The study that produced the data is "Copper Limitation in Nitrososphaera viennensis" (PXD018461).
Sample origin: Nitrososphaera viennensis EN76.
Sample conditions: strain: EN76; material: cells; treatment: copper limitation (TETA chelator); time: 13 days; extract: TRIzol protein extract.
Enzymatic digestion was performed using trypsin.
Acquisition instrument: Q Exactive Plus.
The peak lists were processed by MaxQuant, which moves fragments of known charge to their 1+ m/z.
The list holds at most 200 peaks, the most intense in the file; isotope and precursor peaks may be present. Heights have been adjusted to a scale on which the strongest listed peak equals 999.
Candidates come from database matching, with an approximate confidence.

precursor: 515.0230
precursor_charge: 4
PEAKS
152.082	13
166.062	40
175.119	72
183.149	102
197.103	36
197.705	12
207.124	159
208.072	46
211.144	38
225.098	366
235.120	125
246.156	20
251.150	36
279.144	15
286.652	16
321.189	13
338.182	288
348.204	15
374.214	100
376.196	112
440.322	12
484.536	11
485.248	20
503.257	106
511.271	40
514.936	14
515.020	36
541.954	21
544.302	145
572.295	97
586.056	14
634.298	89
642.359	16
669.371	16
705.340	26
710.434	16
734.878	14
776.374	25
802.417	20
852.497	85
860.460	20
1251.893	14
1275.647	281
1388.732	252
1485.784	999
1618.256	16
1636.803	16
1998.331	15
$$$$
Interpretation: SHLPHPITRIEAAMEQAR (firm, 99%)
Calculated mass: 2056.0636 Da; Explained intensity: 85%; Bonds covered: 12 of 17; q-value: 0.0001; Protein's organism: Nitrososphaera viennensis; Residues whose order the peaks leave open: S1-H2, P4-H5, T8-E11
Fragment matches:
y1 175.119
internal LP-CO 183.149
a2 197.103
internal PH-CO 207.124
internal LP 211.144
b2 225.098
internal PH 235.120
y2 246.156
internal HL 251.150
b5++ 286.652
b3 338.182
internal HLP 348.204
y3 374.214
y4-H2O 485.248
y4 503.257
p++++ 515.020
a5 544.302
b5 572.295
y5 634.298
y6 705.340
y13-NH3++ 734.878
y7 776.374
y11 1275.647
y12 1388.732
y13 1485.784